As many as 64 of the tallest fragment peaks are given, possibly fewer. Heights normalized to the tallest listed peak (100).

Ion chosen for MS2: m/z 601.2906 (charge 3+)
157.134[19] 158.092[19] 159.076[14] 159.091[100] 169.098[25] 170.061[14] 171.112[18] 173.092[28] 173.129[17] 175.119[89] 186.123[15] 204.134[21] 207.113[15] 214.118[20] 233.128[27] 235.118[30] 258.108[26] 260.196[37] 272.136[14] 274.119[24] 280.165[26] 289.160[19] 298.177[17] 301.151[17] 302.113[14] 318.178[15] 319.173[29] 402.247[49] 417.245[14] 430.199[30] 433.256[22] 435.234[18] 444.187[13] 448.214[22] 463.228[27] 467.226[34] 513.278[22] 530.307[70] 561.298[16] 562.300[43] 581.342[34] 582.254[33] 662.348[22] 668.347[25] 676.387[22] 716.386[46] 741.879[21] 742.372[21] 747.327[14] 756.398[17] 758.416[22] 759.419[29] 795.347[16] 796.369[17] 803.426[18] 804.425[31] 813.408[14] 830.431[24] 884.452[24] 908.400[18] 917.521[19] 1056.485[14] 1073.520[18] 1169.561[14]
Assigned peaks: 159.091 = immonium W | 175.119 = y1 | 530.307 = y4 | 402.247 = y3 | 716.386 = y5 | 430.199 = b4 | 173.092 = b2 | 884.452 = y7-NH3 | 830.431 = y6 | 513.278 = y4-NH3 | 289.160 = y2 | 158.092 = y1-NH3 | 1073.520 = y9 | 301.151 = b3 | 272.136 = y2-NH3 | 1056.485 = y9-NH3 | 813.408 = y6-NH3 | 1169.561 = y10-NH3 | 444.187 = int. QEW
Sequence: TAQEWLGDANWQLNR (prob. 0.99)
Molecular formula: C79H116N24O25 | Calculated mass: 1800.8543 Da | Bonds covered: 10 of 14 | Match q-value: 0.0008 | Protein match: Acyl-CoA dehydrogenase-like protein (Rmet_4575, Q1LEI9) | Location: 358-372 | Taxon: Cupriavidus metallidurans | Measured neutral mass: 1800.850 Da | Order taken from the database: T1-A2, W5-L6, G7-A9

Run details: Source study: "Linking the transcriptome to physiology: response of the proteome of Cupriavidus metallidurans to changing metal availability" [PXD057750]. The sample is from Cupriavidus metallidurans CH34. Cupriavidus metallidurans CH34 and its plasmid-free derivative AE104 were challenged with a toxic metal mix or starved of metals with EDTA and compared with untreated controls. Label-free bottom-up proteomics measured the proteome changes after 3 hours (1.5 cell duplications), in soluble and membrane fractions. The sample: medium: Tris-buffered mineral salt medium with sodium gluconate. Peptides were produced with trypsin as the protease. The instrument was Orbitrap Exploris 480, and the fragmentation method was HCD.